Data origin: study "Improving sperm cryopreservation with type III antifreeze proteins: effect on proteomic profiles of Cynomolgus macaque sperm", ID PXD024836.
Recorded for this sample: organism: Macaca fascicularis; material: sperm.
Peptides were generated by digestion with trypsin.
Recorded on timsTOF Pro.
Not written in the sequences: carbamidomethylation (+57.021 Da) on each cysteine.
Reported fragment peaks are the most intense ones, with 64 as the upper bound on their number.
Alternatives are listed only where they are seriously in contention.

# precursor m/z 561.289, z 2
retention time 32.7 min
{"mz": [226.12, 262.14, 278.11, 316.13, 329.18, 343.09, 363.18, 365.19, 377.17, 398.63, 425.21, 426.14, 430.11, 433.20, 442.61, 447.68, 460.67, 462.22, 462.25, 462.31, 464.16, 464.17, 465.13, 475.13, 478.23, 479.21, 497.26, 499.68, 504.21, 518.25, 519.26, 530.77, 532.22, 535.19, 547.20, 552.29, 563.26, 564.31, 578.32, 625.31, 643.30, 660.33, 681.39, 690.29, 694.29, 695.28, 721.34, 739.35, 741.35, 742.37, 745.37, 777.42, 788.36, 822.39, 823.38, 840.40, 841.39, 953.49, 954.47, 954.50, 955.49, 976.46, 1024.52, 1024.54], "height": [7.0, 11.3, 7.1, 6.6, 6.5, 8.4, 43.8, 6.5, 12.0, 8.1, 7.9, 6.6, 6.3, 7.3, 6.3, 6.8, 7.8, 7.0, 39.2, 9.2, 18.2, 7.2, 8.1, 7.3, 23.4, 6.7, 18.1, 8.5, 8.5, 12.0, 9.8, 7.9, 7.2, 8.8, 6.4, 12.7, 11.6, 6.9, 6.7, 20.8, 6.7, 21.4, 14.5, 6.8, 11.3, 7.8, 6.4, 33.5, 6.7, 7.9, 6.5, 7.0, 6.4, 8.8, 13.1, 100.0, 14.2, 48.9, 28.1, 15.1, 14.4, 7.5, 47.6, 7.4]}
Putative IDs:
#1 PAITNYVTDK [firm]
Modifications: none | Calculated monoisotopic mass: 1120.5764 Da | Cleavages seen: 8 of 9 | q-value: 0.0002 | Neutral mass: 1120.563 Da | Specificity: one end was not made by the enzyme | Residues the ladder does not order: D9-K10
What each peak is: y2 262.14, y3 363.18, y4 462.25, internal-TNYV 478.23, b5 497.26, prec-H2O 2+ 552.29, y5 625.31, b6-NH3 643.30, b6 660.33, y6-H2O 721.34, y6 739.35, b7-NH3 742.37, y7-H2O 822.39, y7-NH3 823.38, y7 840.40, y8 953.49, y9 1024.52